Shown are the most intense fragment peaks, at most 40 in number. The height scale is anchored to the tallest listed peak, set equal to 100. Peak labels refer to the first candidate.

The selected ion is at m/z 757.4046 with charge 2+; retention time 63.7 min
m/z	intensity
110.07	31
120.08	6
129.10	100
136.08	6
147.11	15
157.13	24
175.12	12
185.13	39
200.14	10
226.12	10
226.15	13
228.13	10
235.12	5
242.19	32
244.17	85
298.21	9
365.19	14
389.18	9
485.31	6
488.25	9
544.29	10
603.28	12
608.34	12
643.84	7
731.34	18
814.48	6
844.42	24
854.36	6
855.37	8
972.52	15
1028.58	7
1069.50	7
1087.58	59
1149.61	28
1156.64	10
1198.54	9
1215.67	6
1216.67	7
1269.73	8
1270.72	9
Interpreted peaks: 147.11: y1, 1149.61: y10, 643.84: y11++, 228.13: b2, 365.19: b3, 129.10: y1-H2O, 200.14: a2, 110.07: immonium H, 120.08: immonium F
Matches:
#1 [Carbamidomethyl]-GIHPTIISESFQK [0.25]
Observed mass: 1512.795 Da

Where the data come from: The sample was sourced from Homo sapiens. Peptides were generated by digestion with trypsin. Note that the data were acquired on Q Exactive HF with HCD fragmentation.